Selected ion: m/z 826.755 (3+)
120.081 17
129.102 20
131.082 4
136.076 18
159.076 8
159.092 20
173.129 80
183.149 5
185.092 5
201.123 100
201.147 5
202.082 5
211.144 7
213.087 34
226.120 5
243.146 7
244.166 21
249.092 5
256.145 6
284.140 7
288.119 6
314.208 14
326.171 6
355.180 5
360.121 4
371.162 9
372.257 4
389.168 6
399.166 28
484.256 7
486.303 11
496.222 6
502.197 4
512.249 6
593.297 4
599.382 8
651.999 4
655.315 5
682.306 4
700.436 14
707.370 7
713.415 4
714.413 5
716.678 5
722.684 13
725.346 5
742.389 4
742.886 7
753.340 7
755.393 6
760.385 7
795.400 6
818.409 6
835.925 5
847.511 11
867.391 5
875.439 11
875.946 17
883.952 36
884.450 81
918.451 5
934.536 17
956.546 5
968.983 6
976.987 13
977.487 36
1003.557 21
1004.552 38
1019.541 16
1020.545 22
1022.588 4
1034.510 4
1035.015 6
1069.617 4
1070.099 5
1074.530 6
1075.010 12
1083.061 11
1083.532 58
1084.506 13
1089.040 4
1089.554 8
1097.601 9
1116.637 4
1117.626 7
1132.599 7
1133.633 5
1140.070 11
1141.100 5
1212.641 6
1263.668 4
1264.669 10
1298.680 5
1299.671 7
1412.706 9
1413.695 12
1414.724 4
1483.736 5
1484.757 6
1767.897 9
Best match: TVLPDWPWANSNYSFTINKPK
Probability: 0.99
Modifications: none | Bonds covered: 16 of 20 | Protein match: Peptidase M1 membrane alanine aminopeptidase (Celly_1304, F0RH91) | Protein positions: 572-592 | Organism: Cellulophaga lytica | Stretches of unproven order: T1-V2, P7-W8, S11-N12, P20-K21
Peak labels: 244.166 y2 +PK | 372.257 y3 +K | 486.303 y4 +N | 599.382 y5 +I | 700.436 y6 +T | 847.511 y7 +F | 934.536 y8 +S | 1097.601 y9 +Y | 1298.680 y11 +SN | 1412.706 y12 +N | 1483.736 y13 +A | 742.389 y13^2 | 883.952 y15^2 +PW | 976.987 y16^2 +W | 1034.510 y17^2 +D | 201.123 b2 +TV | 314.208 b3 +L | 129.102 y1-H2O | 875.439 y15-NH3^2 | 1074.530 y18-NH3^2 | 977.487 b8-H2O | 173.129 a2 | 326.171 internal-LPD | 355.180 internal-PWA | 399.166 internal-PDW | 496.222 internal-PDWP | 512.249 internal-LPDW | 753.340 internal-PDWPWA | 120.081 imm. F | 136.076 imm. Y | 159.092 imm. W | 742.886 y13^2 isotope | 875.946 y15-NH3^2 isotope | 1035.015 y17^2 isotope

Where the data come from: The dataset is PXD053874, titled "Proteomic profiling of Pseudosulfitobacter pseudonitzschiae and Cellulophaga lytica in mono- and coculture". The study's record names Cellulophaga lytica and Pseudosulfitobacter pseudonitzschiae. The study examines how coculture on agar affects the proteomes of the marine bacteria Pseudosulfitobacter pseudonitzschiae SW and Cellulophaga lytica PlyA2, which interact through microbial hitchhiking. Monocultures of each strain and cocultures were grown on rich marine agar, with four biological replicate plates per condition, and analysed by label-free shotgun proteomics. The proteins were cleaved with trypsin. Mass spectrometer Orbitrap Exploris 480, fragmentation HCD.